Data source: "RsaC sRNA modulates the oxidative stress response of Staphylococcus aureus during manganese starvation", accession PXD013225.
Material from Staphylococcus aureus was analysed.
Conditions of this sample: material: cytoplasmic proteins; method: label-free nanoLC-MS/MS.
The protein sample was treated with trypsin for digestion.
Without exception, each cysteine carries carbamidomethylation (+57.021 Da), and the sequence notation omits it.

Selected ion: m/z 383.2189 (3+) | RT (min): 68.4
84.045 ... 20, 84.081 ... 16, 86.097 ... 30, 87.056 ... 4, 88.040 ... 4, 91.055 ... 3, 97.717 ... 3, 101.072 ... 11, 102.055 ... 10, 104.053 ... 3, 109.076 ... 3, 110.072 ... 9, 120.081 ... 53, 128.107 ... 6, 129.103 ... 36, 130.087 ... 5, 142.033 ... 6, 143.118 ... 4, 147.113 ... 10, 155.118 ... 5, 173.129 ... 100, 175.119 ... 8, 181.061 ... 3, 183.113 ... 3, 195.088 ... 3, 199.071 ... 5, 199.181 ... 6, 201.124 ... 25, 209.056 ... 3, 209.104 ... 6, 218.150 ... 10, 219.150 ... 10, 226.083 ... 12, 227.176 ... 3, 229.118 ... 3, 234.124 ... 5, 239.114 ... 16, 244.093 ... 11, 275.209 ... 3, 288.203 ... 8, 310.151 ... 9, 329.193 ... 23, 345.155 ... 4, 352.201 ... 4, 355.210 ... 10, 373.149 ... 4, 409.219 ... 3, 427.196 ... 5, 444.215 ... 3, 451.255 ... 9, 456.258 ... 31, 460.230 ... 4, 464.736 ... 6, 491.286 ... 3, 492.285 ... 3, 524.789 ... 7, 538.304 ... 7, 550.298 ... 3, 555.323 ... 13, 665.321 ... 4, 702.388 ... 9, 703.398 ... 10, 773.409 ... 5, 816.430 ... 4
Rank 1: VFKGQKMPGR, probability 99%
Modified residues: none | Chemical formula: C51H86N16O12S | Precursor mass error: +1.5 ppm | Matched intensity: 25% | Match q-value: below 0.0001 | Protein match: Large ribosomal subunit protein uL3 (rplC, P60448) | Residues: 163-172 | Species: Staphylococcus aureus | Observed mass: 1146.635 Da
Annotated peaks: 84.045 is Imm-Q-NH3, 84.081 is Imm-K-NH3, 101.072 is Imm-Q, 104.053 is Imm-M, 120.081 is Imm-F, 175.119 is y1, 219.150 is a2, 329.193 is y3, 451.255 is y8++, 460.230 is y4, 524.789 is y9++, 773.409 is y7
Probably co-isolated: TVENFVTHAK, 3+, precursor 382.54. Ions: 147.113 is y1, 201.124 is b2, 218.150 is y2, 355.210 is y3, 456.258 is y4, 555.323 is y5, 702.388 is y6, 816.430 is y7